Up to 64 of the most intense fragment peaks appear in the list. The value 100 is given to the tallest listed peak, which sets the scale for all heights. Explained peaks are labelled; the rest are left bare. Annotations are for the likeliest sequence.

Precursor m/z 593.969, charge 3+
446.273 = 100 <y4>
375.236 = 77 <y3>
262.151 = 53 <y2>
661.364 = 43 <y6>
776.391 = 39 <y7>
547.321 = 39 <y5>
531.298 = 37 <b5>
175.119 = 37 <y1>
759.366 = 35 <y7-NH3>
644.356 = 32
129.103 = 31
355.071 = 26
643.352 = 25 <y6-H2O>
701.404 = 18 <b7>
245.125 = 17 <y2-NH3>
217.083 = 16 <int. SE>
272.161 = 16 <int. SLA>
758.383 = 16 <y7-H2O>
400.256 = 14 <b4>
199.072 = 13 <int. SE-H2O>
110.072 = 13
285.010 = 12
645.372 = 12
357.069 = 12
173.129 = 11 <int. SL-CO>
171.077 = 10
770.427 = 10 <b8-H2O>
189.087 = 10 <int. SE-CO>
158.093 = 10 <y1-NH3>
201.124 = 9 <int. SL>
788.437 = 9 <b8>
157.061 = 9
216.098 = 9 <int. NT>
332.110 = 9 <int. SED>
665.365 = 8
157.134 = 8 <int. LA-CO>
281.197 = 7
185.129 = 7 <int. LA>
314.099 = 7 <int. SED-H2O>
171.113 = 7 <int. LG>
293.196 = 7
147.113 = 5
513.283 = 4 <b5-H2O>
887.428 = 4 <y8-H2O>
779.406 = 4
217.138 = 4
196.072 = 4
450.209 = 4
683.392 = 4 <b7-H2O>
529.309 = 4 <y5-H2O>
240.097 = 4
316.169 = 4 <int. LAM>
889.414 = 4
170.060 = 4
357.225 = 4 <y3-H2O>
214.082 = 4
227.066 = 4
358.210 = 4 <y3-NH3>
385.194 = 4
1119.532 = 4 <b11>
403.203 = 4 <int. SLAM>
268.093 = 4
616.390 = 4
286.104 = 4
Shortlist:
* KSLAMLGSSEDNTALSR, probability 99%
Formula: C72H126N22O28S | Calculated monoisotopic mass: 1778.8833 Da | Share of listed intensity explained: 76% | Cleavages seen: 11 of 16 | Source protein: Sorting nexin-1 (SNX1, Q13596) | Taxon: Homo sapiens

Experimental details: Source organism: Homo sapiens. These are HCD spectra.